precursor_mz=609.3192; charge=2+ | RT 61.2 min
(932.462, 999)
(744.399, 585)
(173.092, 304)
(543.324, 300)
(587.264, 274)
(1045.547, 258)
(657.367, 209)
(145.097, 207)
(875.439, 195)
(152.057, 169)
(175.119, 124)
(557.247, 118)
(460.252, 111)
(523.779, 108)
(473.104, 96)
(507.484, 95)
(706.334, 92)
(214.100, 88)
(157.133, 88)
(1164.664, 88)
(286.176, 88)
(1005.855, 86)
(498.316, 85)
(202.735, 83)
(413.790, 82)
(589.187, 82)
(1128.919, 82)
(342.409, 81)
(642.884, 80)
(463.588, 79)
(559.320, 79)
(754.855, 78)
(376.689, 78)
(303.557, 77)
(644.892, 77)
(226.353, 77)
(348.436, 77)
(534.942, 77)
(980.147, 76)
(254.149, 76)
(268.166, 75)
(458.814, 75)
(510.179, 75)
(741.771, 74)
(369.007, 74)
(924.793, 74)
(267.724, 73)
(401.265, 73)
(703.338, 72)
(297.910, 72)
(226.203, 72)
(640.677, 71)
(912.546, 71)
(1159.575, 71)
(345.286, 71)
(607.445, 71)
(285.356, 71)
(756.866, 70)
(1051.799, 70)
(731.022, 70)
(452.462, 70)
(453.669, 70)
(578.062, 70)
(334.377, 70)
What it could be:
1. TALGMSNPSALR | 99%
Modified residues: none; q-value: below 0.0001; Protein: Uncharacterized protein (CHLRE_06g269950v5, A8HW56); Taxon: Chlamydomonas reinhardtii; Precursor neutral mass: 1216.624 Da
Peaks accounted for:
  145.097 a2
  173.092 b2
  175.119 y1
  268.166 b3-H2O
  286.176 b3
  543.324 y5
  657.367 y6
  744.399 y7
  875.439 y8
  932.462 y9
  1045.547 y10

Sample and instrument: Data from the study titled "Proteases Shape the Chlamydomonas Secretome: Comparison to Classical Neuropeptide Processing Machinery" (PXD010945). Material from Chlamydomonas reinhardtii was analysed. Conditions of this sample: material: soluble secretome of mating gametes; extract: SDS-PAGE gel slice, tryptic digest. The protease used was trypsin. The mass spectrometer used for acquisition was Orbitrap Fusion.